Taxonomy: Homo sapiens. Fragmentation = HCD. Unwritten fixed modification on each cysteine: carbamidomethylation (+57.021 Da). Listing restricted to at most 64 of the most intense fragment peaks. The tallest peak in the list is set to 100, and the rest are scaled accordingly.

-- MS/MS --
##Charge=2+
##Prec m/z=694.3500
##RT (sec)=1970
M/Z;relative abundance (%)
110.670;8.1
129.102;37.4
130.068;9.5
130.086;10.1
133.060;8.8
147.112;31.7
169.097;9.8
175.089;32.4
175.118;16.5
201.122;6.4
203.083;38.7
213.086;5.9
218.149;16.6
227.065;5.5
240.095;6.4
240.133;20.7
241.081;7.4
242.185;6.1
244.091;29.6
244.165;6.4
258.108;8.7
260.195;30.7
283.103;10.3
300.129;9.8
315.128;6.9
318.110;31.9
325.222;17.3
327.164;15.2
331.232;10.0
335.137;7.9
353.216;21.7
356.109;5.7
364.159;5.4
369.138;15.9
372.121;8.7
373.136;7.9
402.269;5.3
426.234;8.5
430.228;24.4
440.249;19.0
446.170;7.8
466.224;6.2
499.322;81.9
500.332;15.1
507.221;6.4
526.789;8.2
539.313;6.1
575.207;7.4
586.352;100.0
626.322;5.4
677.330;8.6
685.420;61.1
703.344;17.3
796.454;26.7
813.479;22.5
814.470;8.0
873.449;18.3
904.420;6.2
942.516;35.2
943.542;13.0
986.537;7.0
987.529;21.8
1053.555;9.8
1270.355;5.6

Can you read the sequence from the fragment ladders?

The precursor's neutral mass is 1386.685 Da, given m/z 694.3500 and charge 2+.

The y ladder begins at 19.018 (water plus a proton) and is read from the C-terminus:
y1 147.112: +128.094 = K
y2 260.195: +113.083 = L/I
y3 331.232: +71.037 = A
y4 402.269: +71.037 = A
y5 499.322: +97.053 = P
y6 586.352: +87.030 = S
y7 685.420: +99.068 = V
y8 813.479: +128.059 = Q
y9 942.516: +129.037 = E
Going from the last y ion to the whole peptide (MH+): 445.18 = a gap, left open

b ladder from the N-terminus, baseline proton = 1.007:
b2 203.083: +202.076 = perhaps A + M, or D + S, or T + T (order unknown)
b3 318.110: +115.027 = D
b4 446.170: +128.060 = Q
b5 575.207: +129.037 = E

That gives [202.076 Da]DQEQVSPAALK; these steps do not settle the rest. Leu and Ile weigh the same, so both are written L.

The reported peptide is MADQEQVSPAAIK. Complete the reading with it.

202.076 Da is MA, whose residues add up to 202.078.
Total: 1386.681 Da calculated, 1386.685 Da from the precursor.

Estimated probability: 0.90
Peak identities:
* 586.35 = y6
* 499.32 = y5
* 685.42 = y7
* 203.08 = b2
* 129.10 = y1-H2O
* 942.52 = y9
* 175.09 = a2
* 318.11 = b3
* 147.11 = y1
* 260.20 = y2
* 244.09 = int. DQ
* 796.45 = y8-NH3
* 813.48 = y8
* 353.22 = int. PAAI
* 240.13 = int. PAA
* 327.16 = int. SPAA
* 130.09 = y1-NH3
* 331.23 = y3
* 169.10 = int. PA
* 1053.56 = y10-NH3
* 258.11 = int. QE
* 526.79 = y10-H2O++
* 373.14 = int. DQE
* 446.17 = b4
* 575.21 = b5
* 315.13 = int. ADQ
* 240.10 = int. QE-H2O
* 242.19 = y2-H2O
* 402.27 = y4